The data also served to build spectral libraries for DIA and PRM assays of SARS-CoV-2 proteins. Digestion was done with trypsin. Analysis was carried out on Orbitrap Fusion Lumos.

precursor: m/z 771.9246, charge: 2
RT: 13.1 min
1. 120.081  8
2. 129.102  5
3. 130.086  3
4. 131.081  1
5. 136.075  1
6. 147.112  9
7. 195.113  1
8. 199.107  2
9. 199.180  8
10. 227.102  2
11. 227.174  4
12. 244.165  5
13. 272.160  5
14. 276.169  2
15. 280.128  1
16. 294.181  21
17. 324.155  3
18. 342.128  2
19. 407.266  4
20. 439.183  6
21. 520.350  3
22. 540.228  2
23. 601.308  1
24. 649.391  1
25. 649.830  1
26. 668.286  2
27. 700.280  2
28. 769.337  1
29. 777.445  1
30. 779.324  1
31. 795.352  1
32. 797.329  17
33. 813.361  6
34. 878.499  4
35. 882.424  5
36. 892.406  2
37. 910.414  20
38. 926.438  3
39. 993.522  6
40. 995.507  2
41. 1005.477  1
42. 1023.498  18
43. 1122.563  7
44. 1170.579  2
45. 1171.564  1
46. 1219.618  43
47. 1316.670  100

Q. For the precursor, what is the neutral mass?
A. The m/z less the proton mass (1.00728), all multiplied by 2, is 1541.835 Da.

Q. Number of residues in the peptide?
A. Residue count: 13.

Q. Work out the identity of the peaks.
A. {"1316.67": "y(11)", "1219.62": "y(10)", "294.18": "y(2)", "1023.50": "b(9)", "147.11": "y(1)", "199.18": "a(2)", "120.08": "immonium F", "1122.56": "y(9)", "993.52": "y(8)", "439.18": "int. PPED", "129.10": "y(1)-H2O", "878.50": "y(7)", "227.17": "b(2)", "407.27": "y(3)", "130.09": "y(1)-NH3", "324.16": "int. PPE", "520.35": "y(4)", "227.10": "int. PE", "668.29": "int. PPEDTQ", "995.51": "a(9)", "700.28": "int. PEDTQE", "276.17": "y(2)-H2O", "342.13": "int. PED", "199.11": "int. PE-CO", "540.23": "int. PPEDT", "601.31": "y(10)-H2O^2", "649.83": "y(11)-H2O^2", "1005.48": "b(9)-H2O", "777.45": "y(6)", "195.11": "int. PP", "649.39": "y(5)"}

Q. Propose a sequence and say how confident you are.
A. LLPPEDTQELIFK 0.99